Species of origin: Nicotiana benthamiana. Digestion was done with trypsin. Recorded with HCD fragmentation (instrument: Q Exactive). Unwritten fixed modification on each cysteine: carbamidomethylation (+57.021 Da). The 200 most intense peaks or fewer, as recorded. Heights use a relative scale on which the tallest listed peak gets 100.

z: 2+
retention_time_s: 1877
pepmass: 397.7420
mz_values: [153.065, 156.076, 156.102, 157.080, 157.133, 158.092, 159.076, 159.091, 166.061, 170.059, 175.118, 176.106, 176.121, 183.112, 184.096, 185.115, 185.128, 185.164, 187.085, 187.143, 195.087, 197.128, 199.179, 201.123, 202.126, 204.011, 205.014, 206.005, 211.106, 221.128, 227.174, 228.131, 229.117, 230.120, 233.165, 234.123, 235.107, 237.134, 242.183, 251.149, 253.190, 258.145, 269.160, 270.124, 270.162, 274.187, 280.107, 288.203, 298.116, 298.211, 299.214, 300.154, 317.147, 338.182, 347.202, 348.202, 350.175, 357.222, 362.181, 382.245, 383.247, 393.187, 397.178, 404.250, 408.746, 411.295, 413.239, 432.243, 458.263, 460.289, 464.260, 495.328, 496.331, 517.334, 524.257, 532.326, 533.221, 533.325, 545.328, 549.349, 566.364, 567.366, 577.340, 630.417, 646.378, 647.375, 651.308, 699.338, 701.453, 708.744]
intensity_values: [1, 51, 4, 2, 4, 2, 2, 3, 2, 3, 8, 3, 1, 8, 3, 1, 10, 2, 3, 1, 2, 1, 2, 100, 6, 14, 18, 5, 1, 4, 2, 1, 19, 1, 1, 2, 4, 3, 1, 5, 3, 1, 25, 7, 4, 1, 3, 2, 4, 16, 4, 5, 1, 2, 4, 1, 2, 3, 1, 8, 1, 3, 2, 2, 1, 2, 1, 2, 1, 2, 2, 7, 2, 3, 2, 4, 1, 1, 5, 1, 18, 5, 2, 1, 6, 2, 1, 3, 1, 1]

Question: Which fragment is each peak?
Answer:
y1 156.076
y1 13C 157.080
int(LA-28) 157.133
int(LA) 185.128
int(LI-28) 199.179
a2 201.123
a2 13C 202.126
b2-18 211.106
int(LI) 227.174
b2 229.117
b2 13C 230.120
y2-18 251.149
y2 269.160
y2 13C 270.162
int(LAL) 298.211
int(LAL) 13C 299.214
b3 300.154
y3 382.245
y3 13C 383.247
int(LALI) 411.295
b4 413.239
y4 495.328
y4 13C 496.331
y5 566.364
y5 13C 567.366

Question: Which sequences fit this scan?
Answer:
1) DLALIIH, 0.95

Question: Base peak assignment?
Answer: m/z 201.123 = a2; the first 2 residues (DL), charge 1+, minus CO.

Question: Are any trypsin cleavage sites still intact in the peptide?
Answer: There are none.